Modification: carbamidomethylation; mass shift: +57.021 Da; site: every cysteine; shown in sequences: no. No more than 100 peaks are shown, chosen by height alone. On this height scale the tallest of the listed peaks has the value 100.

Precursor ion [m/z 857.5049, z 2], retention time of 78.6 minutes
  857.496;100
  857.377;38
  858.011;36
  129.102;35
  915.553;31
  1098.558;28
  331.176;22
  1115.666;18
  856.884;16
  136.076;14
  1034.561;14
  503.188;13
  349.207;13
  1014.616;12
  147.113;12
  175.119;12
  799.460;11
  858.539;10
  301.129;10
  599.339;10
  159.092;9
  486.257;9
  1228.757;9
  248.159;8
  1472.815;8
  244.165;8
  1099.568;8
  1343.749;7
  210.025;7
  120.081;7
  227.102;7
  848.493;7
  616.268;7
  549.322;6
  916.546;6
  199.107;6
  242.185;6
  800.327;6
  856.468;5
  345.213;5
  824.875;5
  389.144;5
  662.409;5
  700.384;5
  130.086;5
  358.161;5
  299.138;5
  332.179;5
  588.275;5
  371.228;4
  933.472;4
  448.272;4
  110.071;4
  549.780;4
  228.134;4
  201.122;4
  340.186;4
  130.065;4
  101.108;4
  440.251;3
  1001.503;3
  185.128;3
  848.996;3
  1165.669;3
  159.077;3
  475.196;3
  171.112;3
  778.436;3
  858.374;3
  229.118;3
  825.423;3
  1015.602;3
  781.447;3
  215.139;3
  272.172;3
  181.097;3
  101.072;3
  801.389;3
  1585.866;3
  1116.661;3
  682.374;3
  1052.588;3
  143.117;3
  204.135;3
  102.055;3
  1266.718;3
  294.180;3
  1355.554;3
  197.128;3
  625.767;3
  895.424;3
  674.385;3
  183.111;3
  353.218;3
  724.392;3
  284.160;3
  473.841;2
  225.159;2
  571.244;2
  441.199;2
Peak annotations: 147.113: y_1+ +K, 248.159: y_2+ +T, 349.207: y_3+ +T, 448.272: y_4+ +V, 549.322: y_5+ +T, 662.409: y_6+ +L, 915.553: y_9+ +GPV, 1014.616: y_10+ +V, 1115.666: y_11+ +T, 1228.757: y_12+ +L, 1343.749: y_13+ +D, 1472.815: y_14+ +E, 242.185: b_2+ +KL, 371.228: b_3+ +E, 486.257: b_4+ +D, 599.339: b_5+ +L, 700.384: b_6+ +T, 799.460: b_7+ +V, 1052.588: b_10+ +GPV, 1165.669: b_11+ +L, 1266.718: b_12+ +T, 129.102: y_1-H2O+, 130.086: y_1-NH3+, 225.159: b_2-NH3+, 353.218: b_3-H2O+, 682.374: b_6-H2O+, 781.447: b_7-H2O+, 674.385: b_13-H2O++, 101.108: a_1+, 848.493: parent-H2O++, 857.496: parent++, 358.161: int. LED, 102.055: Imm-E, 848.996: parent-H2O++ isotope, 1116.661: y_11+ isotope
What it could be:
* KLEDLTVGPVLTVTTK, very high, 99%
Modified residues: none
Chemical formula: C77H136N18O25
Explained intensity: 46%
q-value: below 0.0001
Organism: Marchantia polymorpha
Stretches of unproven order: K1-L2, G8-V10

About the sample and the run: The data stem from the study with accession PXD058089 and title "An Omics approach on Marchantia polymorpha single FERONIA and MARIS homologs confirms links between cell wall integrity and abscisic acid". The sample is from Marchantia polymorpha. Conditions of this sample: run type: fraction series; material: thallus with rhizoids; pooled conditions: Tak-1, Tak-2, Mpfer-1, Mpmri-1; extract: strong cation exchange fractionation; fraction: SCX fraction 8. The protease here was trypsin. Fragment spectra were generated by HCD and measured on Q Exactive Plus.